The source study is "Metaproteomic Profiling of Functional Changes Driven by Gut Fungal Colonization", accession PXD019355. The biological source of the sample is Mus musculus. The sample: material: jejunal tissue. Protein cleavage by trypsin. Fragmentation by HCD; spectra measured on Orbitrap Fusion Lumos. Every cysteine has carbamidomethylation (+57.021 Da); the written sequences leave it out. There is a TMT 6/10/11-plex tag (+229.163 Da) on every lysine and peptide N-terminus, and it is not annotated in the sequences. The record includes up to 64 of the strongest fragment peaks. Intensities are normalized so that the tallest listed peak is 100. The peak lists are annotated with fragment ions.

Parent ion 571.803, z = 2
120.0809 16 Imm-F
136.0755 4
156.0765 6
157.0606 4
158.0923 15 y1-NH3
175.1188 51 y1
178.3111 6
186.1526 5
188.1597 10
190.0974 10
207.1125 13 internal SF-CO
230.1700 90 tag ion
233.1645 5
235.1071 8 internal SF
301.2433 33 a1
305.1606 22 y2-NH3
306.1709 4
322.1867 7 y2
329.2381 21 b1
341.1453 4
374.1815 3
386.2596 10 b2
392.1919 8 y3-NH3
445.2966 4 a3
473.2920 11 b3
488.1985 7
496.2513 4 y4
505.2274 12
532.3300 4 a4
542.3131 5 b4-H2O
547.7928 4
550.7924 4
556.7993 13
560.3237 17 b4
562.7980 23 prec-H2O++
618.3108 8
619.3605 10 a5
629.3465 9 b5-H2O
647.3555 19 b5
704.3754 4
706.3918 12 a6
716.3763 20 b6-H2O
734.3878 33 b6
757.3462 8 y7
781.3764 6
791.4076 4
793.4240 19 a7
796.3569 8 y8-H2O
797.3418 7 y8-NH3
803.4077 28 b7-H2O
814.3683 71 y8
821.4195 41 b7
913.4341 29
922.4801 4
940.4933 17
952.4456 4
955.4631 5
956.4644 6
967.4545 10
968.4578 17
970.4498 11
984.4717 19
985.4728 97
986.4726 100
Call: VGSSSSSFR
Conf.: 0.99
Formula: C45[13C]4H80N13[15N]O17; Share of listed intensity explained: 59%; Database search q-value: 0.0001; Source protein: Keratin, type II cytoskeletal 8 (Krt8, P11679); Neutral mass: 1141.591 Da; Residues whose order the peaks leave open: none